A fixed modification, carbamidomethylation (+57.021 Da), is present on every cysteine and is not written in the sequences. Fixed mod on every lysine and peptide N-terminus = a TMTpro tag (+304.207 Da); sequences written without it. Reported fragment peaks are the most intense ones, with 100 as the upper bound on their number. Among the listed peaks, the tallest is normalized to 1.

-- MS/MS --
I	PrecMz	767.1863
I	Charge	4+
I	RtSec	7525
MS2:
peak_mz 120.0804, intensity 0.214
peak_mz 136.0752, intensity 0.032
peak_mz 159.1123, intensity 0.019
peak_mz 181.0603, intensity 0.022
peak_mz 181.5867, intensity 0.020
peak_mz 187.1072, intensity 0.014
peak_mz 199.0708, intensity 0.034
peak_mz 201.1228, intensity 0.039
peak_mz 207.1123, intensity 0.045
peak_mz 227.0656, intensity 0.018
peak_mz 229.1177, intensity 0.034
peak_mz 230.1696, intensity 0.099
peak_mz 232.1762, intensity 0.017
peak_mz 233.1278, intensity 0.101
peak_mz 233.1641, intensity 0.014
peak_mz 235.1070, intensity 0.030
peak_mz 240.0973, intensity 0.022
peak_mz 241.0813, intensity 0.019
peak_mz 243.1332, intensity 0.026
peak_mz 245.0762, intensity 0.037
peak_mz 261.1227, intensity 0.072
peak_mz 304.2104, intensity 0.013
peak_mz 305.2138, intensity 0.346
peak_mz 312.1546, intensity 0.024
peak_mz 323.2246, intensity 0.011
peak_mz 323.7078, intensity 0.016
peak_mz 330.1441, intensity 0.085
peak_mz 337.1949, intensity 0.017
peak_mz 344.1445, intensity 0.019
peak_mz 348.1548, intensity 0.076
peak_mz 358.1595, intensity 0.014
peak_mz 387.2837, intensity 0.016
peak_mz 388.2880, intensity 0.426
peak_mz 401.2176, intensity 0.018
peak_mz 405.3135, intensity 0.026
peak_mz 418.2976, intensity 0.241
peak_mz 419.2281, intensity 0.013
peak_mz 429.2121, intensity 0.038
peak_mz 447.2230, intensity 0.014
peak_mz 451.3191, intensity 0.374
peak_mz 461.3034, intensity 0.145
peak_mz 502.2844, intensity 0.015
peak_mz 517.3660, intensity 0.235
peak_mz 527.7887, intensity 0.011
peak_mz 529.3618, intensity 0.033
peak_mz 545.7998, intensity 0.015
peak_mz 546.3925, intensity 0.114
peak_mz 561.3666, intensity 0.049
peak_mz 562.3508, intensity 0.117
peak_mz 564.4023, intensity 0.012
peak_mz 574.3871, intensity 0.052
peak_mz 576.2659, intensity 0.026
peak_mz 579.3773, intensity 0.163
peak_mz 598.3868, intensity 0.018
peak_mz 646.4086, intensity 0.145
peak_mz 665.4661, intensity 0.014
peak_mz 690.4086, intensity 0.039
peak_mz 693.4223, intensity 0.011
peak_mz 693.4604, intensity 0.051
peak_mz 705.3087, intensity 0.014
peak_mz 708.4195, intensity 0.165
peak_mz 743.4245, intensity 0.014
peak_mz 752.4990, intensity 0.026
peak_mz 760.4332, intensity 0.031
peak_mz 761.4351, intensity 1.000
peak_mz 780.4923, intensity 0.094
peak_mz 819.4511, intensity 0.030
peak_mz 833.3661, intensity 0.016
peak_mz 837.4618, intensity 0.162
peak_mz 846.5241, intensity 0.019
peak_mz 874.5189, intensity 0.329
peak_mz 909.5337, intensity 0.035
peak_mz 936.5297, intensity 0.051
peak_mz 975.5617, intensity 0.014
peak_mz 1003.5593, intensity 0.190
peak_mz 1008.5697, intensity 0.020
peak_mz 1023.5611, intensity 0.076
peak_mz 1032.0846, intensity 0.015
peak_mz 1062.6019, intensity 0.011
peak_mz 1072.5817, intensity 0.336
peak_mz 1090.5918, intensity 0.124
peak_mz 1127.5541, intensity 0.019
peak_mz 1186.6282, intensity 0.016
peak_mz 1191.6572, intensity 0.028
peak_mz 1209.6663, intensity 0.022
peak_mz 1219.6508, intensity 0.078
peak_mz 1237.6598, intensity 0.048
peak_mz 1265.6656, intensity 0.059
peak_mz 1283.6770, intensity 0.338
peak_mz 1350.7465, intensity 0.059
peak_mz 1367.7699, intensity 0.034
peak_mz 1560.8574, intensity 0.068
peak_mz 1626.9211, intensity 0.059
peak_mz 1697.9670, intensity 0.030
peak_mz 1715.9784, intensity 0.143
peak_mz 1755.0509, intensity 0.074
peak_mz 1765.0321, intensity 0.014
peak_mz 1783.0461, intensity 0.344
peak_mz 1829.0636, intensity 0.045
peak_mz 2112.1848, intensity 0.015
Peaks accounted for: 120.08 = immonium F; 136.08 = immonium Y; 159.11 = int. SV-CO; 187.11 = int. SV; 201.12 = int. VE-CO; 207.11 = int. SF-CO; 227.07 = int. ED-H2O; 229.12 = int. VE; 233.13 = int. PY-CO; 235.11 = int. SF; 243.13 = int. LE; 245.08 = int. ED; 261.12 = int. PY; 305.21 = whole tag; 330.14 = int. PYS-H2O; 344.14 = int. VED; 348.15 = int. PYS; 358.16 = int. EDL; 418.30 = b1; 447.22 = int. PYSV; 451.32 = y1; 517.37 = b2; 546.39 = int. LK; 561.37 = y2-H2O; 562.35 = y2-NH3; 576.27 = int. PYSVE; 579.38 = y2; 646.41 = b3; 690.41 = y3-H2O; 693.42 = int. KPY; 693.46 = int. FLK; 705.31 = int. PYSVEE; 708.42 = y3; 743.42 = b4-H2O; 761.44 = b4; 780.49 = int. SFLK; 819.45 = y4-H2O; 837.46 = y4; 846.52 = a5; 874.52 = b5; 936.53 = y5; 975.56 = a6; 1003.56 = b6; 1023.56 = y6; 1032.08 = y12(2+); 1062.60 = a7; 1072.58 = b7-H2O; 1090.59 = b7; 1186.63 = y7; 1209.67 = a8; 1219.65 = b8-H2O; 1237.66 = b8; 1265.67 = y8-H2O; 1283.68 = y8; 1350.75 = b9; 1697.97 = y9-H2O; 1715.98 = y9; 1755.05 = a10; 1765.03 = b10-H2O; 1783.05 = b10; 1829.06 = y10; 2112.18 = b13-H2O
Best hit: LVEDLESFLKPYSVEEQK [high]
Modified residues: only the fixed ones | Chemical formula: C122[13C]21H228N24[15N]6O42 | Calculated monoisotopic mass: 3064.7154 Da | Mass error: +0.2 ppm | Share of listed intensity explained: 82% | Bond coverage: 17 of 17 | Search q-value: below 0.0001 | From protein: Sodium/potassium-transporting ATPase subunit beta-3 (Atp1b3, P97370) | Species: Mus musculus | Observed mass: 3064.716 Da

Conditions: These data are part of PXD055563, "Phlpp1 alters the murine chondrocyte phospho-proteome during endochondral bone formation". Biological source: Mus musculus. Experimental condition: material: chondrocytes; extract: total protein (unenriched); fraction: 09. Peptides were generated by digestion with trypsin. Note that the instrument was Orbitrap Fusion Lumos.